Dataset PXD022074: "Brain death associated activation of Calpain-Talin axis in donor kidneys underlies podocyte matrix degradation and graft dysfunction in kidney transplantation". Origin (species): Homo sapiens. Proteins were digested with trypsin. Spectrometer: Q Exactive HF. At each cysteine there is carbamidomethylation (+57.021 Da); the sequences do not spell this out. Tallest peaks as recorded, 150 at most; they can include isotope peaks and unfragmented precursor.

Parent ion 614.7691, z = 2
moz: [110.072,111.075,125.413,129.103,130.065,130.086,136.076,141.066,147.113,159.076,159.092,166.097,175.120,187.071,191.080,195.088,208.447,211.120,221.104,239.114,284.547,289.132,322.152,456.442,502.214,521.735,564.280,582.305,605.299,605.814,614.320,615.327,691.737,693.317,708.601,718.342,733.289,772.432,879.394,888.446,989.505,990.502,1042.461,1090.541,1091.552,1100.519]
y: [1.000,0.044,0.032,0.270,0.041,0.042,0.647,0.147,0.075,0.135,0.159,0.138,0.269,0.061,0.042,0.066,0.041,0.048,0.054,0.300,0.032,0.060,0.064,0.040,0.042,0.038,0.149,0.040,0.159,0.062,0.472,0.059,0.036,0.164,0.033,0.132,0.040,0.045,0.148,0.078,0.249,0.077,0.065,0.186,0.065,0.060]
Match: GEYWECKEK
Confidence: firm, 99%
Formula: C54H77N13O18S; Error: +0.5 ppm; Source protein: Oxysterol-binding protein 1 (OSBP, P22059); Species: Homo sapiens; Measured neutral mass: 1227.524 Da; Residues the ladder does not order: G1-E2, C6-E8
Annotated peaks: 147.113 y1 +K | 564.280 y4 +CKE | 693.317 y5 +E | 879.394 y6 +W | 1042.461 y7 +Y | 521.735 y7++ | 187.071 b2 +GE | 129.103 y1-H2O | 130.086 y1-NH3 | 159.076 a2 | 136.076 Imm-Y | 159.092 Imm-W